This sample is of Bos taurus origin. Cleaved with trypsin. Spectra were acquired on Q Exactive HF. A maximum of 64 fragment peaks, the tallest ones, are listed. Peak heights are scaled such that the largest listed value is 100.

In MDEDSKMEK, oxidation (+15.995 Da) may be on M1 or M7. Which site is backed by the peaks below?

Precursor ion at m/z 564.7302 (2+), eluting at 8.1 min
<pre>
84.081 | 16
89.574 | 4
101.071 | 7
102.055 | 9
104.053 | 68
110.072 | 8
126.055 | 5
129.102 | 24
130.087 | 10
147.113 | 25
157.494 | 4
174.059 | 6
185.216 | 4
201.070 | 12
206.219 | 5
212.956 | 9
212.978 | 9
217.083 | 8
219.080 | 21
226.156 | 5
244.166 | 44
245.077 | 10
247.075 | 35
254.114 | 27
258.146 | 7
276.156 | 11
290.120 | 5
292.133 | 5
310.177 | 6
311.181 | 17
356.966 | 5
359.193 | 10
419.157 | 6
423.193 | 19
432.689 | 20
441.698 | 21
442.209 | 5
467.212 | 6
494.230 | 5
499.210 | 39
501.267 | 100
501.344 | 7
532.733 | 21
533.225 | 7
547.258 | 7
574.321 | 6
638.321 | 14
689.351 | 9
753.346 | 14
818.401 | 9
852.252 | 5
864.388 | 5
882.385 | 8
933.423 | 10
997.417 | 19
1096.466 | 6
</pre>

Checked against b2 at 247.075, y7^2 at 441.698 and y8^2 at 499.210: M7 fits, no fit for M1. The modification is on M7: MDEDSKM[Oxidation]EK.

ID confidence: 99%
Annotated peaks: 84.081 imm. K-17 | 102.055 imm. E | 104.053 imm. M | 129.102 y1-18 | 130.087 y1-17 | 147.113 y1 | 217.083 int(DE-28) | 219.080 a2 | 245.077 int(DE) | 247.075 b2 | 258.146 y2-18 | 276.156 y2 | 359.193 y3-64 | 423.193 y3 | 432.689 y7-18^2 | 441.698 y7^2 | 467.212 y8-64^2 | 499.210 y8^2 | 532.733 p-64^2 | 574.321 y5-64 | 638.321 y5 | 689.351 y6-64 | 753.346 y6 | 864.388 y7-18 | 882.385 y7 | 933.423 y8-64 | 997.417 y8